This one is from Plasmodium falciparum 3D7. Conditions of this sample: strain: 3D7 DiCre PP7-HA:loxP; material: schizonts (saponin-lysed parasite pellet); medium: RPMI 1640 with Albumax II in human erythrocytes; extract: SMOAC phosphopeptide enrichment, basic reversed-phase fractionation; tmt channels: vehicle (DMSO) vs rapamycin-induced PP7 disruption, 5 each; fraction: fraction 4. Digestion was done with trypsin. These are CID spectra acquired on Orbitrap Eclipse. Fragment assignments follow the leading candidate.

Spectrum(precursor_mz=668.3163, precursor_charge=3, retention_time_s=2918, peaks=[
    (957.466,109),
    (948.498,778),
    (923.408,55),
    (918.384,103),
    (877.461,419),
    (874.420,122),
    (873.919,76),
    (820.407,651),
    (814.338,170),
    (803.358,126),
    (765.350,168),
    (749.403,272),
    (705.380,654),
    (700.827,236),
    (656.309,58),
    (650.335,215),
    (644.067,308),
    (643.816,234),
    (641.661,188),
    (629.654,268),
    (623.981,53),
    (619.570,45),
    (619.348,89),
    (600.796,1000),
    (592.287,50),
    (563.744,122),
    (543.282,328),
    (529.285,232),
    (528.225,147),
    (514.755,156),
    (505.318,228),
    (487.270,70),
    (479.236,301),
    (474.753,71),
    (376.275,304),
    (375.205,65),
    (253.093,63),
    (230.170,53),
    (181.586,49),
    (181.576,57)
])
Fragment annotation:
y1: 376.28
y2: 505.32
y4: 803.36
y5: 918.38
y6 2+: 528.23
y7 2+: 563.74
b2: 487.27
b3: 650.34
b4: 749.40
b5: 877.46
b6: 948.50
b7 2+: 543.28
b8 2+: 600.80
b11 2+: 814.34
y4-H3PO4: 705.38
y5-H3PO4: 820.41
y6-H3PO4: 957.47
y6-H3PO4 2+: 479.24
y7-H3PO4 2+: 514.76
b8-NH3 2+: 592.29
b10-H3PO4 2+: 700.83
b11-H3PO4 2+: 765.35
int. HD: 253.09
cleaved tag: 230.17
Best candidate: (+229.16)-EQYVQAHDS(+79.97)MEK(+229.16)
Assignment confidence: 99%
Mods: a TMT 6/10/11-plex tag on the N-terminus, phosphorylation on S9 and a TMT 6/10/11-plex tag on K12
Elemental formula: C77[13C]8H134N19[15N]2O30PS
Error: -0.1 ppm
Cleavages seen: 9 of 11
Taxon: Plasmodium falciparum
Measured neutral mass: 2001.927 Da
Order not shown by the fragments: E1-Q2, S9-M10